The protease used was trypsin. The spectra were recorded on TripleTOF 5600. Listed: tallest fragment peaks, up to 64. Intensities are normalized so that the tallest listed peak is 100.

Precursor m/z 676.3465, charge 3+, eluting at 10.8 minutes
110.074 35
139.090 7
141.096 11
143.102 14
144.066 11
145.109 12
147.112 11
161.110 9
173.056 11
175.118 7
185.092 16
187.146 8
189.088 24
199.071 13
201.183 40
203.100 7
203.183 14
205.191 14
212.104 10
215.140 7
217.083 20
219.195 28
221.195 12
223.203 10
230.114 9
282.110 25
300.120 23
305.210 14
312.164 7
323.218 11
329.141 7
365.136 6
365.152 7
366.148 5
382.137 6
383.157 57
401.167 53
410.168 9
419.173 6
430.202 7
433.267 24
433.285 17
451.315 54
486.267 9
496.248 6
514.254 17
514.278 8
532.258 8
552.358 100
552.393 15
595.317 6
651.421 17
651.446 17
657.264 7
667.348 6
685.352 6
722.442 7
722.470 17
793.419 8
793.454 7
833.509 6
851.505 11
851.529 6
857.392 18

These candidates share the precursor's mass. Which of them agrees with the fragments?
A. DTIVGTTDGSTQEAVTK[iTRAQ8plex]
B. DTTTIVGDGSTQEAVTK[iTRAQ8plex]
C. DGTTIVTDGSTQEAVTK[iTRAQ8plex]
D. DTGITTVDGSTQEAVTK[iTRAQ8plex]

Choose B, DTTTIVGDGSTQEAVTK[iTRAQ8plex]. b and y ions matched: 6 for A, 8 for B, 6 for C and 6 for D.

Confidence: almost certain
Assignments: 451.315 -> y1+ | 552.358 -> y2+ | 651.446 -> y3+ | 722.470 -> y4+ | 851.505 -> y5+ | 217.083 -> b2+ | 419.173 -> b4+ | 532.258 -> b5+ | 833.509 -> y5-H2O+ | 199.071 -> b2-H2O+ | 300.120 -> b3-H2O+ | 401.167 -> b4-H2O+ | 514.254 -> b5-H2O+ | 189.088 -> a2+ | 329.141 -> QEA internal | 305.210 -> intact tag